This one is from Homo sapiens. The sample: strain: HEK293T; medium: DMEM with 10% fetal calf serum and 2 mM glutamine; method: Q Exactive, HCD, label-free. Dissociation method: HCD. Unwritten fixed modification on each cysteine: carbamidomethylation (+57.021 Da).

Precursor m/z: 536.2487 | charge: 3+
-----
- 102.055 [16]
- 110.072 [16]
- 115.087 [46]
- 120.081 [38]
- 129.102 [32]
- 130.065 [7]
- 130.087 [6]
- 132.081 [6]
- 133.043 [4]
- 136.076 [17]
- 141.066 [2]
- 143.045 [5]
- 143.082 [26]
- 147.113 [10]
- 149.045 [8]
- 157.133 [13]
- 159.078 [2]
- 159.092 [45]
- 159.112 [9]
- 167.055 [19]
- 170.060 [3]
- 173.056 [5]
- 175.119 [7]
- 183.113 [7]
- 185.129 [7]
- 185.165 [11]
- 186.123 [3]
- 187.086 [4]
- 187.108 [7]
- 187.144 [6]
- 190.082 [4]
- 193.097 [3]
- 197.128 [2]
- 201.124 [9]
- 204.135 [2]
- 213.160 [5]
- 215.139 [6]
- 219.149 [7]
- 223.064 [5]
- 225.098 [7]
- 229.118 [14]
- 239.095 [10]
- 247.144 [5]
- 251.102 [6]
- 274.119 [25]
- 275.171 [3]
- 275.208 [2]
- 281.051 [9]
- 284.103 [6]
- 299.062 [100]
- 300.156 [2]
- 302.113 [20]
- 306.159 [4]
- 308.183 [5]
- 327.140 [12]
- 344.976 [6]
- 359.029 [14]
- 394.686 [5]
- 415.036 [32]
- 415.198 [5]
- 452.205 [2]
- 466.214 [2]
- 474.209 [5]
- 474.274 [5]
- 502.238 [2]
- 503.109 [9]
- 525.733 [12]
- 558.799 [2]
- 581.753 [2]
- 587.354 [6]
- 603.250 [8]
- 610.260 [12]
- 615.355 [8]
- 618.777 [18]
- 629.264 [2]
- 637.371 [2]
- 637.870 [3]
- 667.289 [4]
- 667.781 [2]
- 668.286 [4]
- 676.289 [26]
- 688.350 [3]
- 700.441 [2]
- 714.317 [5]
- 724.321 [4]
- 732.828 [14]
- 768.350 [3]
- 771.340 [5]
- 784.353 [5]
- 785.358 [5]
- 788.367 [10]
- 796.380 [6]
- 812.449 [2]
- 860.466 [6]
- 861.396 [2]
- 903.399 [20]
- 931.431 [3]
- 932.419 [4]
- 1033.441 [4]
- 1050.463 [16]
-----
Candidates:
1. AAIDWFDGKEFHGN	secure, 99%
Mods: none; Molecular formula: C74H99N19O22; Protein's organism: Homo sapiens; Neutral mass: 1605.724 Da; Order taken from the database: G8-K9, G13-N14
Interpreted peaks: {"y2": 190.082, "y3": 327.140, "y4": 474.209, "y5": 603.250, "y7": 788.367, "y7(2+)": 394.686, "y8": 903.399, "y8(2+)": 452.205, "y9": 1050.463, "y9(2+)": 525.733, "y10(2+)": 618.777, "y11(2+)": 676.289, "y12(2+)": 732.828, "y13(2+)": 768.350, "b2": 143.082, "y2-NH3": 173.056, "y6-NH3": 714.317, "y7-NH3": 771.340, "y9-NH3": 1033.441, "y10-NH3(2+)": 610.260, "y11-H2O(2+)": 667.289, "y11-NH3(2+)": 667.781, "y12-NH3(2+)": 724.321, "a2": 115.087, "internal AID": 300.156, "internal IDW": 415.198, "E immonium": 102.055, "H immonium": 110.072, "F immonium": 120.081, "W immonium": 159.092}